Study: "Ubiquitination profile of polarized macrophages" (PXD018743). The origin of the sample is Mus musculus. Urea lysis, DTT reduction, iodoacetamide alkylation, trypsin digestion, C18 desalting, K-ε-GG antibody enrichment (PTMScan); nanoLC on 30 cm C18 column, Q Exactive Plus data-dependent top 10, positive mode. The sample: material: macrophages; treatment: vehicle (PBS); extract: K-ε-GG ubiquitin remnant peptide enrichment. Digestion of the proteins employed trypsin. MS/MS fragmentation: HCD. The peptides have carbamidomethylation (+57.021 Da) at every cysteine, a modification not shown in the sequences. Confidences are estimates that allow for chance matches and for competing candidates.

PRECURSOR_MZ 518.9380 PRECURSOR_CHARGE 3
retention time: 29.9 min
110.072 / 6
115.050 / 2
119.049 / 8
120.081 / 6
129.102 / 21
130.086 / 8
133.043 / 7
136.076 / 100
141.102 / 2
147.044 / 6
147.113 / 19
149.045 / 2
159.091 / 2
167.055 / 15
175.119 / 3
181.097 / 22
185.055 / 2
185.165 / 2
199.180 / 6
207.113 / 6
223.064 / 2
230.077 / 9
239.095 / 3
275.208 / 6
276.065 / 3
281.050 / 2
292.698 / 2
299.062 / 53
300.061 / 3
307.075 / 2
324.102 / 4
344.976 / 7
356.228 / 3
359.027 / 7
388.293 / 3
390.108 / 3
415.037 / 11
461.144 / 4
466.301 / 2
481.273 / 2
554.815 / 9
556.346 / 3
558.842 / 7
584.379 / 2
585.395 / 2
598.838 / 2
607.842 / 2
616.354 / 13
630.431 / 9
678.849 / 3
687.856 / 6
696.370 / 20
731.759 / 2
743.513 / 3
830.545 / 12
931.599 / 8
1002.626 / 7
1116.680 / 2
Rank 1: YCDNATSLK(gg)LKK (99%)
Elemental formula: C66H111N19O22S
Calculated monoisotopic mass: 1553.7872 Da
Share of listed intensity explained: 58%
Cleavages seen: 11 of 11
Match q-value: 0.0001
Source protein: NADPH oxidase 2 (Cybb, Q61093)
Residues: 427-438
Organism: Mus musculus
Order not shown by the fragments: none
Peak assignments: y1 at 147.11, y2 at 275.21, y3 at 388.29, y4 at 630.43, y5 at 743.51, y6 at 830.55, y7 at 931.60, y7 2+ at 466.30, y8 at 1002.63, y9 at 1116.68, y9 2+ at 558.84, y10 2+ at 616.35, y11 2+ at 696.37, b2 at 324.10, y1-H2O at 129.10, y1-NH3 at 130.09, y10-NH3 2+ at 607.84, y11-NH3 2+ at 687.86, DN internal at 230.08, CD internal at 276.07, LK(gg) internal at 356.23, CDN internal at 390.11, CDNA internal at 461.14, SLK(gg)L internal at 556.35, immonium C(cam) at 133.04, immonium Y at 136.08